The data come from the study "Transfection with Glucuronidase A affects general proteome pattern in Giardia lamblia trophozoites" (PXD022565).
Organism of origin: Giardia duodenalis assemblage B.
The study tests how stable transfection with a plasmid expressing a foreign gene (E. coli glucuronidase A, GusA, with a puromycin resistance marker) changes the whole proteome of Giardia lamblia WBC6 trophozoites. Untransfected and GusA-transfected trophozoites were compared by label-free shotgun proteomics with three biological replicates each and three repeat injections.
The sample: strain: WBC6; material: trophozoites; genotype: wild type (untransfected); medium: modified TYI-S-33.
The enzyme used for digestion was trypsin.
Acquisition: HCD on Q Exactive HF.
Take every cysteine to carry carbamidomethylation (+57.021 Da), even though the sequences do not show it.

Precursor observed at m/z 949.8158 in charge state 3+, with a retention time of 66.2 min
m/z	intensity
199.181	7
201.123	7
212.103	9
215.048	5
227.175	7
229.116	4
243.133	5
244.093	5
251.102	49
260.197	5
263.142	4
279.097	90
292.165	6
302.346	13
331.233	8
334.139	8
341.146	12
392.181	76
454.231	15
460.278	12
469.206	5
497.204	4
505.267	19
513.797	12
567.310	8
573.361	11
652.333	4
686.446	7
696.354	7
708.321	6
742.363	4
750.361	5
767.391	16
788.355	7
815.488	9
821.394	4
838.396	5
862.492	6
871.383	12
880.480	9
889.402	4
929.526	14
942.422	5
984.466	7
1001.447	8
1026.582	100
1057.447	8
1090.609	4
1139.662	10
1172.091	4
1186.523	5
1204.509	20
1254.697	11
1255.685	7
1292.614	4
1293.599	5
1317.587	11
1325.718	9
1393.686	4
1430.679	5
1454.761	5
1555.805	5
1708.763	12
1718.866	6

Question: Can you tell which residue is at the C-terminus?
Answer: Residue: lysine (K).

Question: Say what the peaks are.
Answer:
260.20 y2
331.23 y3
460.28 y4
573.36 y5
686.45 y6
815.49 y7
929.53 y8
1026.58 y9
513.80 y9 2+
1139.66 y10
1254.70 y11
1325.72 y12
1454.76 y13
1555.81 y14
1718.87 y15
1172.09 y20 2+
279.10 b2
392.18 b3
505.27 b4
652.33 b5
838.40 b7
1001.45 b8
1292.61 b10
1393.69 b11
1708.76 b14
251.10 a2
199.18 internal LI-CO
201.12 internal DL-CO
212.10 internal PN
227.18 internal LI
229.12 internal DL
243.13 internal EL
244.09 internal NE
292.17 internal YK
334.14 internal FDA
341.15 internal PNE
454.23 internal LPNE
497.20 internal FDAY
567.31 internal PNELL
696.35 internal PNELLE

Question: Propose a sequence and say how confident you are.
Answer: DYLIFDAYKYTEADLPNELLEAIK
Est. probability: 0.99

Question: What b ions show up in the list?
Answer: b2, b3, b4, b5, b7, b8, b10, b11 and b14.

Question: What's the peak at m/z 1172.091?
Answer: At m/z 1172.091 the ion is y20 2+, which denotes the last 20 residues (FDAYKYTEADLPNELLEAIK), charge 2+.

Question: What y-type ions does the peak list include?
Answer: y2, y3, y4, y5, y6, y7, y8, y9, y10, y11, y12, y13, y14, y15 and y20.

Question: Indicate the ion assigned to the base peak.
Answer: The peak at m/z 1026.582 is assigned to y9, which represents the last 9 residues (PNELLEAIK), charge 1+.